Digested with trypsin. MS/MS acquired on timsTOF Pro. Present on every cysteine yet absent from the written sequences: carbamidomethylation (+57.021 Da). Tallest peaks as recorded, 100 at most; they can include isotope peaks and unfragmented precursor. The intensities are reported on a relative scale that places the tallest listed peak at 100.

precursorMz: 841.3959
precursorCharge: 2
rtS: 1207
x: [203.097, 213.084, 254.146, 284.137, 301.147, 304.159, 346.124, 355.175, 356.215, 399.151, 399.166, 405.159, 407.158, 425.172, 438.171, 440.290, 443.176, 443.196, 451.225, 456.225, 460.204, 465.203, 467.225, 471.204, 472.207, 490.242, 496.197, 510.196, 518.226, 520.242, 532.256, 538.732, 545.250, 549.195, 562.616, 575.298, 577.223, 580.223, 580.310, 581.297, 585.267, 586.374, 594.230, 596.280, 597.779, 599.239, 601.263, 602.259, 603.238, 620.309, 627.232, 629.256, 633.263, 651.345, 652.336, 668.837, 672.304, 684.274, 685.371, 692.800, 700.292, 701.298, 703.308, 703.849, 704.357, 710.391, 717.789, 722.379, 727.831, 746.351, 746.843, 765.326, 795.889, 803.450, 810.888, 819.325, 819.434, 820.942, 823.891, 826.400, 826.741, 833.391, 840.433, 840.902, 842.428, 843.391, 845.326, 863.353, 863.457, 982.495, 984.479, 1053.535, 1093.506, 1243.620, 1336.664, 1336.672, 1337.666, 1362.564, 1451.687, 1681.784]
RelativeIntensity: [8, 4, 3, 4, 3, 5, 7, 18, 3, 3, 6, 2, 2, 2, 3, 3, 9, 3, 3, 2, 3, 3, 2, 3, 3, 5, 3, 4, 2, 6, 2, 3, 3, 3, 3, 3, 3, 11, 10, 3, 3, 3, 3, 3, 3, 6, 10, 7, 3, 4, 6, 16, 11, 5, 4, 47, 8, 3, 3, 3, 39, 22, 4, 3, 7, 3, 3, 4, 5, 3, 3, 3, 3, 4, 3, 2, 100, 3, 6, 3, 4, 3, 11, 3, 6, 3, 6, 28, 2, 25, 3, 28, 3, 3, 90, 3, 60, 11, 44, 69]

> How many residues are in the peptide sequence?
Its length is 14 residues.

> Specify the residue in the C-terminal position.
Arginine, written R.

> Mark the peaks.
304.159 -> y2 +ER, 467.225 -> y3 +Y, 580.310 -> y4 +L, 651.345 -> y5 +A, 722.379 -> y6 +A, 819.434 -> y7 +P, 982.495 -> y8 +Y, 1053.535 -> y9 +A, 620.309 -> y10++ +W, 1336.672 -> y11 +P, 668.837 -> y11++, 1451.687 -> y12 +D, 346.124 -> b3 +TED, 443.176 -> b4 +P, 629.256 -> b5 +W, 700.292 -> b6 +A, 863.353 -> b7 +Y, 213.084 -> b2-H2O, 425.172 -> b4-H2O, 601.263 -> a5, 1681.784 -> precursor, 284.137 -> internal-PW, 355.175 -> internal-PWA, 399.166 -> internal-DPW, 701.298 -> b6 isotope

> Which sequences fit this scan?
TEDPWAYPAALYER (0.99)